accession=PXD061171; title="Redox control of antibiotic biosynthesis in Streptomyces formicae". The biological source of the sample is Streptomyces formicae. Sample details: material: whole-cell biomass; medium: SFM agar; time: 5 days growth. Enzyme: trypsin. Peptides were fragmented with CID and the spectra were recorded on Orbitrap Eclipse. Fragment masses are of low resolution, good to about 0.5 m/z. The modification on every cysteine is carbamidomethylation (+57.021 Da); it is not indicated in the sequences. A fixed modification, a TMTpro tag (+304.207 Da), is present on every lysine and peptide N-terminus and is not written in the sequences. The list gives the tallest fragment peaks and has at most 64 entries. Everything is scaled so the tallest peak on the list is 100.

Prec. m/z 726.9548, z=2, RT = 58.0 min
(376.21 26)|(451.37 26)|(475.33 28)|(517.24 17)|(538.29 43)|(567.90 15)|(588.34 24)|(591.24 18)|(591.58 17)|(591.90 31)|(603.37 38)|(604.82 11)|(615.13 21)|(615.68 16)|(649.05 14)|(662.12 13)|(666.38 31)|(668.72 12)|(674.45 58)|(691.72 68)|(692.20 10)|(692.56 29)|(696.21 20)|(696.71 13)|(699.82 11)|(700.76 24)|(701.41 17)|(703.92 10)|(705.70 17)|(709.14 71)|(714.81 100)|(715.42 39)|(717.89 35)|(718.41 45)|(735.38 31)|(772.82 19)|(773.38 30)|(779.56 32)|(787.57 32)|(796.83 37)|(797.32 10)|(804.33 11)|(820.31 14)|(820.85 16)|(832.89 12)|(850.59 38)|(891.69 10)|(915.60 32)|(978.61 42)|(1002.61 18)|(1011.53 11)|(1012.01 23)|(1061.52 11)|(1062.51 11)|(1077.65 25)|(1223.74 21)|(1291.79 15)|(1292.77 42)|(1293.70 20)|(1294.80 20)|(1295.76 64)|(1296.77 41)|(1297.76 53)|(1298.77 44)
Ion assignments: 451.37: y1 +K | 538.29: y2 +S | 666.38: y3 +Q | 779.56: y4 +L | 850.59: y5 +A | 978.61: y6 +Q | 1077.65: y7 +V | 376.21: b1 +A | 475.33: b2 +V | 603.37: b3 +Q | 674.45: b4 +A | 787.57: b5 +L | 915.60: b6 +Q | 1002.61: b7 +S | 717.89: parent-H2O++
Proposed sequence: AVQALQSK, 0.99
Molecular formula: C52[13C]14H115N13[15N]4O18
Share of listed intensity explained: 29%
Cleavages seen: 7 of 7
Neutral mass: 1451.895 Da
Order taken from the database: none